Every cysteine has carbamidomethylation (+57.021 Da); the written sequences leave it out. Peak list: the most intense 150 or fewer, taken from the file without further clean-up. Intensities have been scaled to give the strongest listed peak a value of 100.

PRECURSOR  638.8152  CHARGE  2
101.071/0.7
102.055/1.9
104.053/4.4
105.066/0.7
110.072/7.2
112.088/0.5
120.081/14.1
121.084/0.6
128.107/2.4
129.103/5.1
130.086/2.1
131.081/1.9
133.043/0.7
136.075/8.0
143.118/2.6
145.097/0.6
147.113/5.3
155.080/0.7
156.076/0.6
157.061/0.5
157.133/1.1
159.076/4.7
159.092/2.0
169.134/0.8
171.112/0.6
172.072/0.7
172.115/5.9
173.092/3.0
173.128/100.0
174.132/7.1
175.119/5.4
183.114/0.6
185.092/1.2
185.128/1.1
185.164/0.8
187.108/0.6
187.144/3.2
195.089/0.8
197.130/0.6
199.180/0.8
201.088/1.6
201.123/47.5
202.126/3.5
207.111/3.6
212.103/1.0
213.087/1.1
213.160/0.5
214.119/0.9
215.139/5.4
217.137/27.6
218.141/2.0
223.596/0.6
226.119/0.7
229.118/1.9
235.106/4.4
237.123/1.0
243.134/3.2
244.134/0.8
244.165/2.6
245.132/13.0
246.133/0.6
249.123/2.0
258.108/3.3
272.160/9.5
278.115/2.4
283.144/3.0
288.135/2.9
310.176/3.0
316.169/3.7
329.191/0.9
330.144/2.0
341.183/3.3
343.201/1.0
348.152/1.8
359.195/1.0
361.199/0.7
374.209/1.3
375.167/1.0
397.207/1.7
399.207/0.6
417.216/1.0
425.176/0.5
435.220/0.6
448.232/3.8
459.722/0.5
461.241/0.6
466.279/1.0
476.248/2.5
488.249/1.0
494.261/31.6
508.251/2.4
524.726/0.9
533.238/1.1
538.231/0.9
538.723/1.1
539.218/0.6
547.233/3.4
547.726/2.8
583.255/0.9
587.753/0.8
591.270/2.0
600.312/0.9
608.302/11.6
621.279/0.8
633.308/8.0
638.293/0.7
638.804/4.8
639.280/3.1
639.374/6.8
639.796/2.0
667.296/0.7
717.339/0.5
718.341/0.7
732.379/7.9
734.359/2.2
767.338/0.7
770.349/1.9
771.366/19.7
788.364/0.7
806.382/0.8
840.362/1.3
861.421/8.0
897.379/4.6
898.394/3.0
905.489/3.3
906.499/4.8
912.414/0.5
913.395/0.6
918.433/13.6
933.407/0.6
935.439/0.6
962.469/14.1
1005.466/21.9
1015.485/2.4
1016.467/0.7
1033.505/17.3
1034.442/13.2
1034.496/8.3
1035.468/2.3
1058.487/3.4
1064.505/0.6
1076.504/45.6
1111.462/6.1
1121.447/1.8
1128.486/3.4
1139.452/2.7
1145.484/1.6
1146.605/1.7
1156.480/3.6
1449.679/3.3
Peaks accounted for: a2 at 173.128 | b2 at 201.123 | y9 at 1076.504 | y4 at 494.261 | y8 at 1005.466 | y6 at 771.366 | imm(F) at 120.081 | y7 at 918.433 | y5 at 608.302 | b3 at 272.160 | imm(Y) at 136.075 | a2 iso1 at 174.132 | y1 at 147.113 | y1-H2O at 129.103 | int AS at 159.076 | int SF at 235.106 | int SF-CO at 207.111 | b2 iso1 at 202.126 | y9-H2O at 1058.487 | b4-H2O at 341.183 | y2 at 310.176 | a3 at 244.165 | y4-H2O at 476.248 | int YN at 278.115 | y1-NH3 at 130.086 | y5-NH3 at 591.270 | int PSY-H2O at 330.144 | int AS-CO at 131.081 | int PSY at 348.152 | y3 at 397.207 | int PS at 185.092 | int IA-CO at 157.133 | int IA at 185.128 | int YNP at 375.167 | b5-H2O at 488.249 | int NP at 212.103 | b4 at 359.195 | b2-H2O at 183.114 | imm(F) iso1 at 121.084 | y7²⁺ at 459.722
First choice: SIASFYNPSYK (prob. 99%)
Calculated mass: 1275.6136 Da; Bonds covered: 9 of 10; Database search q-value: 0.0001

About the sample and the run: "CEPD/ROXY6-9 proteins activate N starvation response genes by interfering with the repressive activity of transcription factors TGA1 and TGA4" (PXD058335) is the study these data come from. Sample from Arabidopsis thaliana. Roots labeled with 150 µM biotin for 1 h; streptavidin bead enrichment of biotinylated proteins, SDS-PAGE in-gel trypsin digest, C18 StageTip cleanup; nanoLC-MS/MS on Q Exactive HF, DDA top10 HCD. Recorded for this sample: strain: Col-0; material: root; treatment: biotin 150 µM, 1 h; extract: streptavidin pull-down of biotinylated proteins. The proteins had been digested by trypsin. The peptides were measured on Q Exactive HF. Fragment m/z values are singly charged equivalents where a charge could be assigned, and as recorded otherwise.